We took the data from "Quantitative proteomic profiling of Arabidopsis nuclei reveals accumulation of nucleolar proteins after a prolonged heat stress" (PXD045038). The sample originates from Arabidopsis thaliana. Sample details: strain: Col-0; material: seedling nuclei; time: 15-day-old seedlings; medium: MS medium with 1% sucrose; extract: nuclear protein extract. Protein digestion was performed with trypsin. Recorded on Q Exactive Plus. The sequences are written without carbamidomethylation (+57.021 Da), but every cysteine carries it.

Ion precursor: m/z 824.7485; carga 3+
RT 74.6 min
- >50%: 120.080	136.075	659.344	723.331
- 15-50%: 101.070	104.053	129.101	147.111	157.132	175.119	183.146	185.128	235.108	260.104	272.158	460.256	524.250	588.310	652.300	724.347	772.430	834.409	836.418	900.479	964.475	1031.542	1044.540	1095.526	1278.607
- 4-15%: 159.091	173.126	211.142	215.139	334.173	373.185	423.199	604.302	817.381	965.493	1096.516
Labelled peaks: 175.119 is y1+ +R, 423.199 is y3+ +TM[Oxidation], 524.250 is y4+ +T, 652.300 is y5+ +Q, 836.418 is y7+ +LA, 964.475 is y8+ +Q, 1095.526 is y9+ +M, 185.128 is b2+ +LA, 272.158 is b3+ +S, 834.409 is b8+, 1044.540 is b10+ +PI, 588.310 is y5-CH4SO+, 659.344 is y6-CH4SO+, 772.430 is y7-CH4SO+, 817.381 is b8-NH3+, 157.132 is a2+, 211.142 is int PI, 235.108 is int YA, 260.104 is int MQ, 334.173 is int YAV, 101.070 is immonium Q, 104.053 is immonium M, 136.075 is immonium Y
Proposed sequence: LASYGVENPIYAVMQLAQTTM[Oxidation]R - secure
PTMs: oxidation on M21
Chemical formula: C108H174N28O34S2
Calculated monoisotopic mass: 2471.2189 Da
Bonds covered: 11 of 21
Order not fixed by the main ion series: L1-A2, Y4-N8, P9-I10, Y11-V13, L16-A17, T20-M21